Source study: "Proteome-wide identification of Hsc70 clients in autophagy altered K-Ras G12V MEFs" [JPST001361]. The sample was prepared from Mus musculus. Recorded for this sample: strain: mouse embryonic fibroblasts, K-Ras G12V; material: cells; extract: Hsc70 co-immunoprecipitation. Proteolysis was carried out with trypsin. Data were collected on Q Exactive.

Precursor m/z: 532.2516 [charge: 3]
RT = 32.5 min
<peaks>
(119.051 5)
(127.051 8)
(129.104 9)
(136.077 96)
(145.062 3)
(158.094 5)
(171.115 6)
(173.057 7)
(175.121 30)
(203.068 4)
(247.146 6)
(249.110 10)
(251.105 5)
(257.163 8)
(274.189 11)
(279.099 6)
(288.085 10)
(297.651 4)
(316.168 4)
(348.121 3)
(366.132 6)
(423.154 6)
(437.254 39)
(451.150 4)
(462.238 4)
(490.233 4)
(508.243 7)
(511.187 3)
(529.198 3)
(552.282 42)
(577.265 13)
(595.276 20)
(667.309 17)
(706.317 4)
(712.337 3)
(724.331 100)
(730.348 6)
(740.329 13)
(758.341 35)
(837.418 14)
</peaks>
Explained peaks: 724.331 (y6), 136.077 (immonium Y), 552.282 (y4), 437.254 (y3), 758.341 (b6), 175.121 (y1), 595.276 (b5), 667.309 (y5), 837.418 (y7), 577.265 (b5-H2O), 740.329 (b6-H2O), 274.189 (y2), 288.085 (int(GDD)), 257.163 (y2-NH3), 508.243 (b4), 173.057 (int(GD)), 171.115 (int(LG)), 279.099 (int(YD)), 730.348 (a6), 366.132 (int(YDS)), 251.105 (int(SY)), 158.094 (y1-NH3), 203.068 (int(DS)), 490.233 (b4-H2O), 706.317 (y6-H2O), 451.150 (int(GDDY)), 145.062 (int(GD-CO)), 348.121 (int(YDS-H2O)), 529.198 (int(YDSY))
Proposed peptide: KTYDSYLGDDYVR (confidence 99%)
Modified residues: none
Error: +1.2 ppm
Matched intensity: 89%
Bonds covered: 9 of 12
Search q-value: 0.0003
From protein: Serotransferrin (TF, Q29443)
Organism: Bos taurus
Precursor neutral mass: 1593.733 Da